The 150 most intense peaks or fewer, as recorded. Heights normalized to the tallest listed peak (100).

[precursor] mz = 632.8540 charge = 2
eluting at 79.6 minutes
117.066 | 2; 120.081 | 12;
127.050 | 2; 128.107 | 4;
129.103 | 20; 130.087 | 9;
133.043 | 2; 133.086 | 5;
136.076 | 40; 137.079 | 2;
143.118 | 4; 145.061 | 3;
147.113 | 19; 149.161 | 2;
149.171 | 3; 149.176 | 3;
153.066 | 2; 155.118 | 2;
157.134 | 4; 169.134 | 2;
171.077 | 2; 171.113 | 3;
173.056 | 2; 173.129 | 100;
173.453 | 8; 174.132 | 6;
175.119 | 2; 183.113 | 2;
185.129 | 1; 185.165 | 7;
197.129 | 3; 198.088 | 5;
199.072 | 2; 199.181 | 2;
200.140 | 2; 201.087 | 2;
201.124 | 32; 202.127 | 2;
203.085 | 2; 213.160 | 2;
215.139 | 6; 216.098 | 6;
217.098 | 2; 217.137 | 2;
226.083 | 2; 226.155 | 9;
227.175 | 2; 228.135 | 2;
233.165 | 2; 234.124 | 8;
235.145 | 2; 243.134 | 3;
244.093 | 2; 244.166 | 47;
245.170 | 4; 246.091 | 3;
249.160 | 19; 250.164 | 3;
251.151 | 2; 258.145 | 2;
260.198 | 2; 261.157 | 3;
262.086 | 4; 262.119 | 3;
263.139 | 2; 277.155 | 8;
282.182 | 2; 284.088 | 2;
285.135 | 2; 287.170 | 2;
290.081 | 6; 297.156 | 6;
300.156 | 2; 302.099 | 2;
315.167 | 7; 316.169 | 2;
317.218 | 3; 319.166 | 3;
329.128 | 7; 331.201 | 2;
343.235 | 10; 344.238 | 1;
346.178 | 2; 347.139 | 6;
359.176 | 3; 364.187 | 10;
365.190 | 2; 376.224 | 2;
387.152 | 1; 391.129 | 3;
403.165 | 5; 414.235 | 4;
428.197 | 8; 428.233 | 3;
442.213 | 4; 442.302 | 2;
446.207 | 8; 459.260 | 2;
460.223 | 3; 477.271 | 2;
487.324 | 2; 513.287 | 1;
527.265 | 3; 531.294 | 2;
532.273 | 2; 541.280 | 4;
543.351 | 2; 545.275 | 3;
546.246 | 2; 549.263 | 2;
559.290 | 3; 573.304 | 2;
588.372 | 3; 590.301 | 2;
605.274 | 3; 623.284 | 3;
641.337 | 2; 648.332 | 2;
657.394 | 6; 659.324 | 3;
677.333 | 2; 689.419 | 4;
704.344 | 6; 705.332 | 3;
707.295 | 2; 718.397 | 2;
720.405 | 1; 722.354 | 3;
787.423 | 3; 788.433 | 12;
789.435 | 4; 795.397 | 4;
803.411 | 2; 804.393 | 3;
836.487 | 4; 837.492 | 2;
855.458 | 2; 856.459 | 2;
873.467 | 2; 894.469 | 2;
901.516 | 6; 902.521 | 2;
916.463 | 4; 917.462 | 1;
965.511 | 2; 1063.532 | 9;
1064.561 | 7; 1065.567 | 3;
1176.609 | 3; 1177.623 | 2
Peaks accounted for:
129.103,y1-H2O
130.087,y1-NH3
136.076,immonium Y
137.079,immonium Y 13C
147.113,y1
169.134,int. VP-CO
173.129,a2
174.132,a2 13C
183.113,b2-H2O
197.129,int. VP
198.088,int. NT-H2O
201.124,b2
202.127,b2 13C
216.098,int. NT
226.155,y2-H2O
235.145,int. VY-CO
244.166,y2
245.170,y2 13C
246.091,int. MN
249.160,int. YL-CO
250.164,int. YL-CO 13C
263.139,int. VY
277.155,int. YL
297.156,int. NTV-H2O
315.167,int. NTV
316.169,int. NTV 13C
329.128,int. MNT-H2O
343.235,y3
344.238,y3 13C
346.178,b3-H2O
347.139,int. MNT
359.176,int. LMN
364.187,b3
365.190,b3 13C
376.224,int. VYL
414.235,int. NTVV
442.302,y4
446.207,int. MNTV
459.260,b4-H2O
460.223,int. LMNT
477.271,b4
543.351,y5
590.301,b5-H2O
657.394,y6
704.344,b6-H2O
705.332,b6-NH3
722.354,b6
788.433,y7
789.435,y7 13C
901.516,y8
902.521,y8 13C
Top hit: TVYLMNTVVPK - firm
Modifications: none
Molecular formula: C58H97N13O16S
Precursor error: +3.0 ppm
Cleavages seen: 9 of 10
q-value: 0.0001
Protein: Acyltransferase (HMPREF0397_1841, D5RF56)
Protein positions: 531-541
Organism: Fusobacterium nucleatum
Precursor neutral mass: 1263.693 Da

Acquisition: The biological material was derived from Fusobacterium nucleatum subsp. nucleatum ATCC 23726. Sample details: strain: ATCC 23726; material: cells; genome: NZ_CP028109.1. Enzymatic digestion was performed using trypsin. Acquired on Orbitrap Fusion with HCD.